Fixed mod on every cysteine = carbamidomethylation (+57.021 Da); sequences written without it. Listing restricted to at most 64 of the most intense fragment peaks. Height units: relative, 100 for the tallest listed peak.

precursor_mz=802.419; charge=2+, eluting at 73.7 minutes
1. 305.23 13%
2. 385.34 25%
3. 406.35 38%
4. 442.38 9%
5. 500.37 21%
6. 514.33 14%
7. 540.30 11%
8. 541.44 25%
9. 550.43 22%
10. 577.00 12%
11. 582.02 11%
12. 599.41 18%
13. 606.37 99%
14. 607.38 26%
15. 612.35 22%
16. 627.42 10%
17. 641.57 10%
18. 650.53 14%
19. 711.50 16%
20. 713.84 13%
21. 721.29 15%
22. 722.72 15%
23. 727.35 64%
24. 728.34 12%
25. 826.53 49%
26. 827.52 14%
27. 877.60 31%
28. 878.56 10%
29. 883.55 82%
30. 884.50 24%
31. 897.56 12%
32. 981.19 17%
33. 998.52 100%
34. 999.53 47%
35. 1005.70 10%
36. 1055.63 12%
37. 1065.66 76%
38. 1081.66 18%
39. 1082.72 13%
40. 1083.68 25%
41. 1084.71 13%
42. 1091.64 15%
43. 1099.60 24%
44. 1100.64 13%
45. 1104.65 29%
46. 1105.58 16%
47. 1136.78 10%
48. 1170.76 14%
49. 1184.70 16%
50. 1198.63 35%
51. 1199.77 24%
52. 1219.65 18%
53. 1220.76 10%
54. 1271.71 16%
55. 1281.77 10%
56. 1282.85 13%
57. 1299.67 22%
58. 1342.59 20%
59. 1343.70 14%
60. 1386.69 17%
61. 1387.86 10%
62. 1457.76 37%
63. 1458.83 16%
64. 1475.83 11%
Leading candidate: DIRDVQVGDTVTSAK (0.99)
Mods: none | Chemical formula: C66H114N20O26 | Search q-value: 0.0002 | Protein: Elongation factor 4 (lepA, P60930) | Location: 266-280 | Measured neutral mass: 1602.823 Da | Residues the ladder does not order: D1-R3
Peaks accounted for: {"305.23": "y3", "385.34": "b3", "406.35": "y4", "500.37": "b4", "599.41": "b5", "606.37": "y6", "607.38": "y6 iso1", "650.53": "b12²⁺", "721.29": "y7", "727.35": "b6", "728.34": "b6 iso1", "826.53": "b7", "827.52": "b7 iso1", "877.60": "y9", "878.56": "y9 iso1", "883.55": "b8", "884.50": "b8 iso1", "998.52": "b9", "999.53": "b9 iso1", "1005.70": "y10", "1081.66": "b10-H2O", "1082.72": "b10-H2O iso1", "1099.60": "b10", "1100.64": "b10 iso1", "1104.65": "y11", "1105.58": "y11 iso1", "1198.63": "b11", "1199.77": "b11 iso1", "1219.65": "y12", "1220.76": "y12 iso1", "1271.71": "a12", "1281.77": "b12-H2O", "1299.67": "b12", "1386.69": "b13", "1387.86": "b13 iso1", "1457.76": "b14", "1458.83": "b14 iso1"}

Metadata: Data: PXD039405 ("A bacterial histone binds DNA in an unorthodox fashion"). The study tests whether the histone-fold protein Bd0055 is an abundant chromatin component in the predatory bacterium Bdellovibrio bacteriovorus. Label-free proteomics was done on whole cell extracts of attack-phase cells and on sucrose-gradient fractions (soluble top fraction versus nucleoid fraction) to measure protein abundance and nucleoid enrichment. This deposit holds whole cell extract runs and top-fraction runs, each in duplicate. Recorded for this sample: organism: Bdellovibrio bacteriovorus; material: cells; extract: sucrose gradient top fraction (soluble cytosolic proteins); method: LTQ Orbitrap Velos, CID, 120 min stepped gradient. Proteins were proteolysed with trypsin. Ion dissociation was performed by CID. Fragment tolerance: 0.5 m/z.